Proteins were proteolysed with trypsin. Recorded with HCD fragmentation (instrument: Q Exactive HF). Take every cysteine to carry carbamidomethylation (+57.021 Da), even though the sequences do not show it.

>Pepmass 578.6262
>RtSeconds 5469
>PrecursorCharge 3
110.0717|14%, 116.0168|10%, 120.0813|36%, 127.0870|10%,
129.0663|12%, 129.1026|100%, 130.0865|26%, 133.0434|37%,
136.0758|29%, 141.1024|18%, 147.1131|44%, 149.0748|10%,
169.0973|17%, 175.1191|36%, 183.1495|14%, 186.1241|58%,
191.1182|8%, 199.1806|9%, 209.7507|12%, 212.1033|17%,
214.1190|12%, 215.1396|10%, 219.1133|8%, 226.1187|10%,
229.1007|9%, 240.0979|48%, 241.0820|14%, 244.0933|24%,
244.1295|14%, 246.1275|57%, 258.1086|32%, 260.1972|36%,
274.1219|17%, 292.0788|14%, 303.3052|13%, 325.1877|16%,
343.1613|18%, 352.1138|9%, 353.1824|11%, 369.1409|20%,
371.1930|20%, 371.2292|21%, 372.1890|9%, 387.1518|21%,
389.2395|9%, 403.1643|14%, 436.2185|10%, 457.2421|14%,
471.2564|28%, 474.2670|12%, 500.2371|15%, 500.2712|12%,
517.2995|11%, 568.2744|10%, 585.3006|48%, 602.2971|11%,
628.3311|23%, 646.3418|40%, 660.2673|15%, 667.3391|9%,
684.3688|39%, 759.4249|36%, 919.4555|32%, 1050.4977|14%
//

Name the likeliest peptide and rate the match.
NVKDQVMCIEQEIK
Conf.: 99%

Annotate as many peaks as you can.
129.1026 y1-H2O
130.0865 y1-NH3
133.0434 Imm-C(cam)
147.1131 y1
186.1241 a2
214.1190 b2
260.1972 y2
325.1877 b3-NH3
343.1613 int(DQV)
353.1824 int(IEQ-H2O)
369.1409 int(EQE-H2O)
371.1930 int(IEQ)
371.2292 y3-H2O
372.1890 int(KDQ)
387.1518 int(EQE)
389.2395 y3
403.1643 int(CIE)
457.2421 b4
471.2564 int(VKDQ)
500.2371 int(IEQE)
500.2712 y4-NH3
517.2995 y4
568.2744 b5-NH3
585.3006 b5
628.3311 y5-H2O
646.3418 y5
667.3391 b6-NH3
684.3688 b6
759.4249 y6
919.4555 y7
1050.4977 y8

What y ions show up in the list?
y1, y2, y3, y4, y5, y6, y7 and y8.

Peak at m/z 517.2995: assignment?
m/z 517.2995: y4, the last 4 residues (QEIK), charge 1+.

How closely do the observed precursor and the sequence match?
Calc. m/z 578.6235, error +4.6 ppm.